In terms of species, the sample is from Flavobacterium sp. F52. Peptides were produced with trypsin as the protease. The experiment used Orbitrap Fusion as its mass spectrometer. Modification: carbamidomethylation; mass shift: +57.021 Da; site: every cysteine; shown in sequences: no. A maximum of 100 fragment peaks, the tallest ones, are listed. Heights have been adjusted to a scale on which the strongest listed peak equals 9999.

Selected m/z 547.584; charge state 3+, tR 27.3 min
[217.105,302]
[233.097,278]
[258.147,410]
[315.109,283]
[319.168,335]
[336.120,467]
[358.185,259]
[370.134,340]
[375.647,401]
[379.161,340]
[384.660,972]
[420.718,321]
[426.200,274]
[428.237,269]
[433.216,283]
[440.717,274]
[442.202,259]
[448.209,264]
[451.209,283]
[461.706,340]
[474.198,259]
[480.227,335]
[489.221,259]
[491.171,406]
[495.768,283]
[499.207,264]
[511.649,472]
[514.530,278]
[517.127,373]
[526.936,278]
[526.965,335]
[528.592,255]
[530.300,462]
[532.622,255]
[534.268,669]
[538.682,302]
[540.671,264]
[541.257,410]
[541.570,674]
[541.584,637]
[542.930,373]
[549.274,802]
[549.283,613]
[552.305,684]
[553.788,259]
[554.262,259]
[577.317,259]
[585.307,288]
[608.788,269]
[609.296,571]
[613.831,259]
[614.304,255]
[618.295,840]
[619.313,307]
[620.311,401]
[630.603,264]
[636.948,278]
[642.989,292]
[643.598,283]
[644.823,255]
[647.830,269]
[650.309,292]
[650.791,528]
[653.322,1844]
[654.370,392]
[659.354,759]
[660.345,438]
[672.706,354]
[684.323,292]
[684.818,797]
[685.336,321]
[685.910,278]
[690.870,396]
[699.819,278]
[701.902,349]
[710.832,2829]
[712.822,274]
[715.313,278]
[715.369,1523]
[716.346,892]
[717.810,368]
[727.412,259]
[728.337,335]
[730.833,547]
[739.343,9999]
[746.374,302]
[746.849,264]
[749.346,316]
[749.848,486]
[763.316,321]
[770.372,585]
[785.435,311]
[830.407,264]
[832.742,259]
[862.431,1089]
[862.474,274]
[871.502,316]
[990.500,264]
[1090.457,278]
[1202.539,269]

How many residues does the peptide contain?
Number of residues: 13.

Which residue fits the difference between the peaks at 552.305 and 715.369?
The gap comes to 163.064. The residue that fits is tyrosine (Y), residue mass 163.063.

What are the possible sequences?
* YGDAEDKFYYIEK - 99%

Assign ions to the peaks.
y2-H2O 258.147, b3 336.120, y5^2 358.185, FYY internal 474.198, y7^2 495.768, precursor-H2O^3 541.584, y4 552.305, DKFY internal 554.262, y9-H2O^2 608.788, y9-NH3^2 609.296, y10^2 653.322, y11^2 710.832, y5 715.369, y12-NH3^2 730.833, y12^2 739.343, y6 862.431

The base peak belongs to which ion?
At m/z 739.343: y12^2, corresponding to the last 12 residues (GDAEDKFYYIEK), charge 2+.

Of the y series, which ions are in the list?
y4, y5, y6, y7, y10, y11 and y12.